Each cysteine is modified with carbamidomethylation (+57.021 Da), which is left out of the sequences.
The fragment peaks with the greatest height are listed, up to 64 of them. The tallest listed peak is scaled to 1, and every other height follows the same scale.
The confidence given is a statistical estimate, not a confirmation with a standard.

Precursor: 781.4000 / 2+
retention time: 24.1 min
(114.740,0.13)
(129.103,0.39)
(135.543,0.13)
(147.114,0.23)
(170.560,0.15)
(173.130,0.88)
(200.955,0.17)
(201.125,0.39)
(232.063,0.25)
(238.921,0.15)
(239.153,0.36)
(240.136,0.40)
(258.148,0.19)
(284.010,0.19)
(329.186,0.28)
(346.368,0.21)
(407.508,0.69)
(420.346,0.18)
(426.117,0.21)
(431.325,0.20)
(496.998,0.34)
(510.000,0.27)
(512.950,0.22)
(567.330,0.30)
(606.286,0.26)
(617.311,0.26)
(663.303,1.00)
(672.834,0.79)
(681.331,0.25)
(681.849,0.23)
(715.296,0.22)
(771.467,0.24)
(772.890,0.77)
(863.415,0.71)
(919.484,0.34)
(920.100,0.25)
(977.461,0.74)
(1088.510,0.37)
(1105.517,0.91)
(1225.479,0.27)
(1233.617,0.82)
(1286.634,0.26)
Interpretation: SIQKQNSLGSNEEK
Confidence in the match: 99%
Mods: none; Chemical formula: C63H108N20O26; Calculated mass: 1560.7744 Da; Precursor error: +7.1 ppm; Intensity explained: 60%; Bond coverage: 9 of 13; Organism: Homo sapiens; Measured neutral mass: 1560.785 Da; Order not shown by the fragments: S1-I2, S7-L8, S10-E12
Peaks accounted for: {"y1-H2O": 129.103, "y1": 147.114, "a2": 173.130, "b2": 201.125, "y2-H2O": 258.148, "b3": 329.186, "b5-H2O": 567.330, "y5": 606.286, "y11++": 617.311, "y6": 663.303, "y12-NH3++": 672.834, "y12++": 681.331, "parent-NH3++": 772.890, "y8": 863.415, "y9": 977.461, "y10": 1105.517, "y11": 1233.617, "b12": 1286.634}

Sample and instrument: Sample from Homo sapiens. Cleavage enzyme: trypsin. The method of fragmentation was HCD.